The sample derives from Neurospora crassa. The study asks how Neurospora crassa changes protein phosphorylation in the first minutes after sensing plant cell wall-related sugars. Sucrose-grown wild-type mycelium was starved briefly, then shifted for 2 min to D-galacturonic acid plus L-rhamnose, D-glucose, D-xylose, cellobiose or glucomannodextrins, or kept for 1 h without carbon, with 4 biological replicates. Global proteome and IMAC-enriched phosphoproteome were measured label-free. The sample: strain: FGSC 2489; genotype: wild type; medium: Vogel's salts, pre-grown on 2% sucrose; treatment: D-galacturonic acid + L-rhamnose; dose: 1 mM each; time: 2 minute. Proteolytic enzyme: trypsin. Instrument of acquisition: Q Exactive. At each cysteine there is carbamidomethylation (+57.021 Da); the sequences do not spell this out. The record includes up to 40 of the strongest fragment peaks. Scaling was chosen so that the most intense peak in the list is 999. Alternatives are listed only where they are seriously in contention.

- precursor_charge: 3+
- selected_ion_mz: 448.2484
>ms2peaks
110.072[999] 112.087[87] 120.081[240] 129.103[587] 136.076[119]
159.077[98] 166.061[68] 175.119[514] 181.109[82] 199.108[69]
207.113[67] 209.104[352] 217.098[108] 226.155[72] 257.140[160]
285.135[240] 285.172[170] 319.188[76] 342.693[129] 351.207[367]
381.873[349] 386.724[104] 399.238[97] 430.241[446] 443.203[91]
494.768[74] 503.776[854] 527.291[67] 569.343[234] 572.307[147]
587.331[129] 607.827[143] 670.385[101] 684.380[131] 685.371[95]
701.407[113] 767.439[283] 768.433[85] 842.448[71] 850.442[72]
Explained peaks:
- 175.119: y1 +R
- 701.407: y6
- 351.207: y6(2+)
- 386.724: y7(2+) +A
- 430.241: y8(2+) +S
- 503.776: y9(2+) +F
- 572.307: y10(2+) +H
- 381.873: y10(3+)
- 607.827: y11(2+) +A
- 587.331: y5-NH3
- 684.380: y6-NH3
- 342.693: y6-NH3(2+)
- 842.448: y8-NH3
- 494.768: y9-H2O(2+)
- 319.188: b3-H2O
- 159.077: int. SA
- 181.109: int. AH-CO
- 209.104: int. AH
- 257.140: int. HF-CO
- 285.135: int. HF
- 443.203: int. AHFS
- 527.291: int. PSSVR
- 110.072: immonium H
- 112.087: immonium R-NH3
- 120.081: immonium F
Putative peptide: KAHFSAPSSVRR - firm, 99%
Chemical formula: C58H95N21O16
Precursor mass error: -2.4 ppm
Intensity explained: 73%
Cleavages seen: 7 of 11
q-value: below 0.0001
Source protein: Ribosomal protein L26 (NCU03565, Q1K4V7)
Location: 17-28
Protein's organism: Neurospora crassa
Residues whose order the peaks leave open: P7-R11